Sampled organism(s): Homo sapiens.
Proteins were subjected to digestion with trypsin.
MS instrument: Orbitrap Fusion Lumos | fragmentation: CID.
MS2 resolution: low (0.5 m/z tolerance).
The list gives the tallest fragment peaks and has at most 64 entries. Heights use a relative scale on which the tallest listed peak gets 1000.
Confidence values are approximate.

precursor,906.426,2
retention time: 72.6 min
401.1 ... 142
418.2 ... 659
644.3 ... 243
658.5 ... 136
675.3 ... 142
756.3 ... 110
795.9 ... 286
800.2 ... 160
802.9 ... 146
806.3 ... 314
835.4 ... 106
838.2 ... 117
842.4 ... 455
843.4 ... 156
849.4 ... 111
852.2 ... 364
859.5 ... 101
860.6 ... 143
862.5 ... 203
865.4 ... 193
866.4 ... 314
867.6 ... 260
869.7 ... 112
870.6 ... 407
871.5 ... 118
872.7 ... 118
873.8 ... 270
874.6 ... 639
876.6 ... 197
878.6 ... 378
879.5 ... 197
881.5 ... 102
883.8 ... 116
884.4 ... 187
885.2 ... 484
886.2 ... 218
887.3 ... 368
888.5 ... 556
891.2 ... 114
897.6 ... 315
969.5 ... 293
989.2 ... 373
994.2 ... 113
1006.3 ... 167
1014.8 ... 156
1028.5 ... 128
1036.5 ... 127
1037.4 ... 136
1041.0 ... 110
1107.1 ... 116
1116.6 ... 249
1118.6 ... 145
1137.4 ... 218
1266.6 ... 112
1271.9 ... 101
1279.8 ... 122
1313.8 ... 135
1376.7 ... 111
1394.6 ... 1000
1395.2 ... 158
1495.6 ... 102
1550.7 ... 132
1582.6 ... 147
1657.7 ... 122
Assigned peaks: 1394.6 (y11), 418.2 (y4 or b2), 897.6 (precursor-H2O++), 806.3 (b5), 969.5 (b6), 1116.6 (b7), 1137.4 (y9), 843.4 (y7), 675.3 (b4), 1550.7 (b11), 1266.6 (y10), 1495.6 (y12)
Match: (tmt)-STQEMYFYDGVSR
Assignment confidence: 99%
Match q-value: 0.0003 | From protein: Glutamate-rich protein 1 (ERICH1, Q86X53) | Protein positions: 346-358